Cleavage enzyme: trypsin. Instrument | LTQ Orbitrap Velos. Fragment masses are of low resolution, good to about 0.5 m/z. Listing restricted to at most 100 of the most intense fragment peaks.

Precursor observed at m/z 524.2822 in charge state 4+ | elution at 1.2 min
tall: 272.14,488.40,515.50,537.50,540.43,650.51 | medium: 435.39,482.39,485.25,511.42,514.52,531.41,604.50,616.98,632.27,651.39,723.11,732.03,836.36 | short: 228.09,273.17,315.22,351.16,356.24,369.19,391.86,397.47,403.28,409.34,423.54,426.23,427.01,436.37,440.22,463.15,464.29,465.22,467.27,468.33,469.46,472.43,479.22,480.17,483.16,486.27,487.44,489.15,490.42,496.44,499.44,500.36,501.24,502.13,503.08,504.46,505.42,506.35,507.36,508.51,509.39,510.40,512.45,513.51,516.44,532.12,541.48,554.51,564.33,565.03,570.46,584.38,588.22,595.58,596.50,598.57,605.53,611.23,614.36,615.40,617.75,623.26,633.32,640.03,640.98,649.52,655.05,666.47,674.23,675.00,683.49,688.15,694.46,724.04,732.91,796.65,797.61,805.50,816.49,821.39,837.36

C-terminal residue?
K (lysine).

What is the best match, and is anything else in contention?
LNSAVFPSAQGGPLMHVIAGK
Chance of being right: 0.99

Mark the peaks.
b2 228.09, b3 315.22, y12+++ 403.28, b5 485.25, b5 isotope 486.27, y15+++ 488.40, y11++ 540.43, y12++ 604.50, b6 632.27, b6 isotope 633.32, y15-H2O++ 723.11, y15++ 732.03, b8 816.49

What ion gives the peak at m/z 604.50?
m/z 604.50 corresponds to y12++, i.e. the last 12 residues (QGGPLMHVIAGK), charge 2+.

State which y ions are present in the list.
y11, y12 and y15.

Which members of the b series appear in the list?
b2, b3, b5, b6 and b8.

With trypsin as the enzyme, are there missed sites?
There are none.